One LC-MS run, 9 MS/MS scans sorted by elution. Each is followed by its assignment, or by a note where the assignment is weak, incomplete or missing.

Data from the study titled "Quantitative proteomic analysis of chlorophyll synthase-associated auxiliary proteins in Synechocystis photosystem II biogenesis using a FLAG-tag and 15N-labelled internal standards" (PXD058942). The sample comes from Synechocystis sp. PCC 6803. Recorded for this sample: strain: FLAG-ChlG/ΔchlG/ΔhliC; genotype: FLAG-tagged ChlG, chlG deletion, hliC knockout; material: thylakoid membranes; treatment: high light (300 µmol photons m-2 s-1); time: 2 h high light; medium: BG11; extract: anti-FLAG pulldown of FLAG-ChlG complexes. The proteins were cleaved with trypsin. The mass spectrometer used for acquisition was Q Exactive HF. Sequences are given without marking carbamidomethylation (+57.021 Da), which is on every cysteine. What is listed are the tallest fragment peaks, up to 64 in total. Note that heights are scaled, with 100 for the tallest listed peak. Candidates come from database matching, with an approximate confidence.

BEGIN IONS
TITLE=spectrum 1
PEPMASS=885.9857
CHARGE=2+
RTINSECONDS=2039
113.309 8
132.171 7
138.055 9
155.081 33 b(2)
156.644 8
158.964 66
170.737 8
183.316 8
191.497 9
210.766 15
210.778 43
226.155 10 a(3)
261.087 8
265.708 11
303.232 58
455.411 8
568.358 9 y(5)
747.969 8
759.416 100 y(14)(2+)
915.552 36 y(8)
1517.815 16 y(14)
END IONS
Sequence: GPVPAGETFPIHRPAPK - 90%
Molecular formula: C82H127N23O21 | Explained intensity: 43% | Cleavages seen: 4 of 16 | From protein: ATP synthase subunit beta (atpD, P26527) | Taxon: Synechocystis sp. | Residues the ladder does not order: G1-P2, P4-F9, P10-H12, R13-K17

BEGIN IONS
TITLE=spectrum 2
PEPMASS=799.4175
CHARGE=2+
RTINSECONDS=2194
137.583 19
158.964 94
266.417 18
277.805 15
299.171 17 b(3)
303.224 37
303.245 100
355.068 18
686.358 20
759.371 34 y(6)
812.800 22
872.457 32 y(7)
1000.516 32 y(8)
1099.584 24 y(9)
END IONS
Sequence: LANAEVQLQEAQQR - 90%
Molecular formula: C66H112N22O24 | Explained intensity: 29% | Cleavages seen: 5 of 13 | From protein: Slr1276 protein (slr1276, P74188) | Taxon: Synechocystis sp. | Residues the ladder does not order: L1-N3, A4-E5, Q9-R14

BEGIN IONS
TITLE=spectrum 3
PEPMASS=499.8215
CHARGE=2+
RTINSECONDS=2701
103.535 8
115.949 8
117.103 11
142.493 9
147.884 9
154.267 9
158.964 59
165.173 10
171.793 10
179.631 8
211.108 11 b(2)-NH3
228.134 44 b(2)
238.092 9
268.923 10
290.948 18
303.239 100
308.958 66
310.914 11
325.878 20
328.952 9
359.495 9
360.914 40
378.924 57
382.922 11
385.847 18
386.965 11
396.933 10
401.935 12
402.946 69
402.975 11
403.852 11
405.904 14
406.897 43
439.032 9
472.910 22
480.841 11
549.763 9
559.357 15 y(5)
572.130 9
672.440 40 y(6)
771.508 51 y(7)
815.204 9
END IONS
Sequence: VQVLLVATR - 90%
Molecular formula: C45H83N13O12 | Explained intensity: 17% | Cleavages seen: 3 of 8 | From protein: Membrane protein (pilM, P74186) | Taxon: Synechocystis sp. | Residues the ladder does not order: V1-Q2, L5-R9

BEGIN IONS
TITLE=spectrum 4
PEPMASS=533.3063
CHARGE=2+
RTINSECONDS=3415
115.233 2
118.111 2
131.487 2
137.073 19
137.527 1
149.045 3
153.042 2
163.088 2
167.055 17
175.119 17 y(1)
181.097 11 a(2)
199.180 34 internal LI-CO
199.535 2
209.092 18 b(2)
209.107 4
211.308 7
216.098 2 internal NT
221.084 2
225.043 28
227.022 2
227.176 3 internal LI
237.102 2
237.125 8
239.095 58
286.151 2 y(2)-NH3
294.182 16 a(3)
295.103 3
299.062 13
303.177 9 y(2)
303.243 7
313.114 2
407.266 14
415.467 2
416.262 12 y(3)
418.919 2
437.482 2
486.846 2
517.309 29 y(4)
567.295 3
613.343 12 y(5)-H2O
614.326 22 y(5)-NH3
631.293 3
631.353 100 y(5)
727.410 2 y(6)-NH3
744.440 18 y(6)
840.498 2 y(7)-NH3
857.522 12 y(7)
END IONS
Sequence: (-17.03)-QPLINTLQR - 99%
Molecular formula: C47H80N14O14 | Explained intensity: 60% | Cleavages seen: 7 of 8 | From protein: Small ribosomal subunit protein uS8 (rpsH, P73307) | Taxon: Synechocystis sp. | Residues the ladder does not order: Q1-P2

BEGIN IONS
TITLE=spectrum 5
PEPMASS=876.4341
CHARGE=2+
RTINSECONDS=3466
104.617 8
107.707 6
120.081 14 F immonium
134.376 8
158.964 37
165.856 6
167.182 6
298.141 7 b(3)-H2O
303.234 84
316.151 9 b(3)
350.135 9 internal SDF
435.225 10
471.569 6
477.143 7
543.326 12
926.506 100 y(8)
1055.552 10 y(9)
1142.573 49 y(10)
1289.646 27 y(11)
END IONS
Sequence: ISDFFSEPEINNAIR - 90%
Molecular formula: C78H118N20O26 | Explained intensity: 54% | Cleavages seen: 5 of 14 | From protein: Sll0752 protein (sll0752, Q55627) | Taxon: Synechocystis sp. | Residues the ladder does not order: I1-D3, P8-R15

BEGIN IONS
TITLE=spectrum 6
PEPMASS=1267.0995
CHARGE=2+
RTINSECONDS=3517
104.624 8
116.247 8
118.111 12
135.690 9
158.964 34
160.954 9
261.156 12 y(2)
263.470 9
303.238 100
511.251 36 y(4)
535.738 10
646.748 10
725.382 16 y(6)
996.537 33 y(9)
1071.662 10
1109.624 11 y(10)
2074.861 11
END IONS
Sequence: M(+15.99)TAM(+15.99)SNASDNAGQLIGTLTLSYNK - 60%

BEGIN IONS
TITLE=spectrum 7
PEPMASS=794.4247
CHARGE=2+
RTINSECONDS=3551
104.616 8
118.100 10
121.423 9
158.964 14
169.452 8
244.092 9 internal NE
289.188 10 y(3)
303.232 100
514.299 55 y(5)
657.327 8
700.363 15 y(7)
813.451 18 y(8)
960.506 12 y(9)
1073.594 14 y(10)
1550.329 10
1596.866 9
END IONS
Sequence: GTNELLFLADPQAAK - 90%
Molecular formula: C71H114N18O23 | Explained intensity: 43% | Cleavages seen: 6 of 14 | From protein: Sll1696 protein (sll1696, P73702) | Taxon: Synechocystis sp. | Residues the ladder does not order: G1-L5, A9-D10, P11-Q12, A13-K15

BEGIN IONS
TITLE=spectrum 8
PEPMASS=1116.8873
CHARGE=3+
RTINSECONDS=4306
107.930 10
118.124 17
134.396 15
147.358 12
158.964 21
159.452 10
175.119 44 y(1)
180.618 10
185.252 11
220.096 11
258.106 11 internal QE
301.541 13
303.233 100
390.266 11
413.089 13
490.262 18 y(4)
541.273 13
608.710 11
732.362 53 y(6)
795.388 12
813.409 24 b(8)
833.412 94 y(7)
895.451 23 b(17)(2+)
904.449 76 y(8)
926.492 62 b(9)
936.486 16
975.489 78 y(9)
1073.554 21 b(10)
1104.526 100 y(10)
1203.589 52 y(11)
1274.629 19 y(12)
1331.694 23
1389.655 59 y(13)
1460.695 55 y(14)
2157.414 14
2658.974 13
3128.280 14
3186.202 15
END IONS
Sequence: KQVGEAEAIFGTVTTQEVADAVEAATNQSLDR - 90%
Molecular formula: C141H230N40O54 | Explained intensity: 67% | Cleavages seen: 15 of 31 | From protein: Large ribosomal subunit protein bL9 (rplI, P42352) | Taxon: Synechocystis sp. | Residues the ladder does not order: K1-A8, G11-E17, N27-Q28, S29-D31

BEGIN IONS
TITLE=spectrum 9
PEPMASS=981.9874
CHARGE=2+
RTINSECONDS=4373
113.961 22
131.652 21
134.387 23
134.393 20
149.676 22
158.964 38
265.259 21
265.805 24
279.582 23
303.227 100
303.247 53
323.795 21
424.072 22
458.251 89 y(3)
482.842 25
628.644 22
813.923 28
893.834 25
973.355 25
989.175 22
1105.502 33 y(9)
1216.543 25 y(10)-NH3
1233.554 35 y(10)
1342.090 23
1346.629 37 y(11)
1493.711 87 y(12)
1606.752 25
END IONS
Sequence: GELGIFIQGNDDVFPWR - 90%
Molecular formula: C91H131N23O26 | Explained intensity: 34% | Cleavages seen: 5 of 16 | From protein: NAD(P)H-quinone oxidoreductase subunit H (ndhH, P27724) | Taxon: Synechocystis sp. | Residues the ladder does not order: G1-I5, G9-F14, P15-R17